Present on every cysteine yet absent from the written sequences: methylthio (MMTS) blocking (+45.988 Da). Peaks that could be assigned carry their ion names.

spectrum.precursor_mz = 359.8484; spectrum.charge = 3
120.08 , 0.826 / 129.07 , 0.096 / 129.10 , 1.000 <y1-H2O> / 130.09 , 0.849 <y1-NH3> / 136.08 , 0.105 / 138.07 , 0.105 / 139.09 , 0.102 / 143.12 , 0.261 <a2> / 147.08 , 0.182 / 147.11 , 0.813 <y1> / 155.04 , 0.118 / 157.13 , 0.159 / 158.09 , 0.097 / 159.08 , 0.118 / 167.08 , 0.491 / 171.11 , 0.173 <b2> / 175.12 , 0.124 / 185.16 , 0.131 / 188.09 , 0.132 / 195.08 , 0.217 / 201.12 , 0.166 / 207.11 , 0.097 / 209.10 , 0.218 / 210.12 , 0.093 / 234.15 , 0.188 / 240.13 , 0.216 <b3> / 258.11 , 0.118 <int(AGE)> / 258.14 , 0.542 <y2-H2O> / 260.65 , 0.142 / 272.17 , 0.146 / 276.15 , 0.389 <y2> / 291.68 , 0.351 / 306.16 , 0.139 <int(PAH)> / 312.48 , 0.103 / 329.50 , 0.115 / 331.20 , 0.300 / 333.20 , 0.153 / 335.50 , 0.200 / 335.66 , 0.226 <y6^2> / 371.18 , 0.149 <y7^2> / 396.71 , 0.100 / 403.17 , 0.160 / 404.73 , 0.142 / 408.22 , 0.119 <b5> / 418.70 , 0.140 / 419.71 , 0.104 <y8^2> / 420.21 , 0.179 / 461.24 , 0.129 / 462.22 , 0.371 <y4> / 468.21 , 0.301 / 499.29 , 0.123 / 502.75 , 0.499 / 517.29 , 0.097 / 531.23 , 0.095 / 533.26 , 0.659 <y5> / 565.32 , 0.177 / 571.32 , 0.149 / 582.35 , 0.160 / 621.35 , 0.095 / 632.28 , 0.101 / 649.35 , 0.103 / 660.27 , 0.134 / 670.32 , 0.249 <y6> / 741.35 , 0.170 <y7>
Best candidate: GLS(-18.01)PAHAGEEK, 0.90
Molecular formula: C46H72N14O16 | Calculated monoisotopic mass: 1076.5251 Da | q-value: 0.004 | Observed mass: 1076.523 Da

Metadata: Sample from Marchantia polymorpha. The digest was prepared with trypsin. The mass spectrometer used was Orbitrap Exploris 480, with HCD as the fragmentation method.